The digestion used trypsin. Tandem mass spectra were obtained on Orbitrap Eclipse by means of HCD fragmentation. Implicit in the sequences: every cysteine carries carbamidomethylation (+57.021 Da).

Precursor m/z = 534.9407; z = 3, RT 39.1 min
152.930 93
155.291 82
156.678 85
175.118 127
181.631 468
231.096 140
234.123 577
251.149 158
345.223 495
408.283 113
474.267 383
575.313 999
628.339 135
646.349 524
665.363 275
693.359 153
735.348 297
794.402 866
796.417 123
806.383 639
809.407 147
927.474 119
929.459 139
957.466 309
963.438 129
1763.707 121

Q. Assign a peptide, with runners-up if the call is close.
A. TALHLEEYATEGLR (confident)

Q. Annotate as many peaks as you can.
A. y1+ at 175.118, int(TE) at 231.096, int(LH) at 251.149, y3+ at 345.223, y4+ at 474.267, y5+ at 575.313, y6-H2O+ at 628.339, y6+ at 646.349, b6+ at 665.363, b7+ at 794.402, y7+ at 809.407, b8+ at 957.466

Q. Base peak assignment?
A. The signal at m/z 575.313 corresponds to y5+, namely the last 5 residues (TEGLR), charge 1+.

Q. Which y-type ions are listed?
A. y1, y3, y4, y5, y6 and y7.

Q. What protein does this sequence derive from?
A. Phospholipid-transporting ATPase DNF2 (DNF2, Q12675), residues 939 to 952.

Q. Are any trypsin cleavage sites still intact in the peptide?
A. Missed cleavages: none.